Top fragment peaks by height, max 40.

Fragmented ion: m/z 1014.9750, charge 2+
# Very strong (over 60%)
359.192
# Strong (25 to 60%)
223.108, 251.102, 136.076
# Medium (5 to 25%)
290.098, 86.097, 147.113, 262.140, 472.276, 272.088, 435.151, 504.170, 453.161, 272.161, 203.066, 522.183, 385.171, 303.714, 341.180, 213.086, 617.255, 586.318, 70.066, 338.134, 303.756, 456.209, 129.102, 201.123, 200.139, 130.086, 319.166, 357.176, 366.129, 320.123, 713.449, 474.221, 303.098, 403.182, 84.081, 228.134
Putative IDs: {"SYSDSLAAYLDEQNLPDK": 0.90}
Calculated monoisotopic mass: 2027.9324 Da
Mass error: +1.5 ppm
Intensity explained: 85%
Backbone bonds with an ion: 8 of 17
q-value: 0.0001
Protein: D-alanine--D-alanyl carrier protein ligase (dltA, A0ABN9YRP7)
Protein's organism: Fructobacillus tropaeoli
Residues the ladder does not order: S1-Y2, S5-Q13
Annotated peaks: y1 (147.11), y2 (262.14), y3 (359.19), y4 (472.28), y5 (586.32), b2 (251.10), b3 (338.13), b4 (453.16), y1-H2O (129.10), y1-NH3 (130.09), y3-H2O (341.18), b3-H2O (320.12), b4-H2O (435.15), b5-H2O (522.18), a2 (223.11), internal-NL-CO (200.14), internal-SL (201.12), internal-SD (203.07), internal-PD (213.09), internal-NL (228.13), internal-SDS-H2O (272.09), internal-SLA (272.16), internal-SDS (290.10), internal-YSD (366.13), internal-SDSL (403.18), imm. P (70.07), imm. K-NH3 (84.08), imm. L/I (86.10), imm. Y (136.08)

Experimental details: Sample organism: Fructobacillus tropaeoli. Proteolysis: trypsin. Instrument used: Q Exactive HF. Fragmentation used: HCD.